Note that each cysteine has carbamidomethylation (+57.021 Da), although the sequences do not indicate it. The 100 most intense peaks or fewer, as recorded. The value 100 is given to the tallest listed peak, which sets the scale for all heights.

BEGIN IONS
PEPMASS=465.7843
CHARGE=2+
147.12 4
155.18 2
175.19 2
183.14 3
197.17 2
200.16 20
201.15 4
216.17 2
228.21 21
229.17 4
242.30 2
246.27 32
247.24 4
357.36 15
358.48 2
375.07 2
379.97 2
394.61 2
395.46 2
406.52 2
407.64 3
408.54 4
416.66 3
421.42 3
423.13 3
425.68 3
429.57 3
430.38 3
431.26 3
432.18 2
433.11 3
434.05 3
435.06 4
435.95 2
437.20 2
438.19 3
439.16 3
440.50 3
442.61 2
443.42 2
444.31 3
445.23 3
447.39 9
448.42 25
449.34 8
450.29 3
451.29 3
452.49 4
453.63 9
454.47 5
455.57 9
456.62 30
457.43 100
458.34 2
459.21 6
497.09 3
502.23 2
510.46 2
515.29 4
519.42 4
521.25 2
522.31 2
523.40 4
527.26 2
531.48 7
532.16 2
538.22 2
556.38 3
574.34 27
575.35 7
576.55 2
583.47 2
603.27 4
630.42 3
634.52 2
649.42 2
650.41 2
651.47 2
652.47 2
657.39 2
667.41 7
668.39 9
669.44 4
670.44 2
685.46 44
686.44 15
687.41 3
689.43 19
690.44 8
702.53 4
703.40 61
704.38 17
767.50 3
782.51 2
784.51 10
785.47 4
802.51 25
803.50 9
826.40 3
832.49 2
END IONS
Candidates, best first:
  KLNTVEVK | firm, 99%
Calculated monoisotopic mass: 929.5546 Da
Precursor error: -0.6 ppm
Cleavages seen: 5 of 7
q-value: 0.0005
Matched peaks: 147.12 y1, 228.21 y2-18, 246.27 y2, 456.62 prec-18^2, 556.38 b5, 667.41 b6-18, 668.39 b6-17, 669.44 b6-17+i, 685.46 b6, 686.44 b6+i, 689.43 y6, 690.44 y6+i, 767.50 b7-17, 784.51 b7, 802.51 y7, 803.50 y7+i

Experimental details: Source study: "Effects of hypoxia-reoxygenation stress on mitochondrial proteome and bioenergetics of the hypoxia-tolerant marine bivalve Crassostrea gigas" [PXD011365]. The biological material was derived from Magallana gigas. Proteins were cut into peptides with trypsin. Low-resolution MS/MS; allow 0.5 m/z on fragment masses.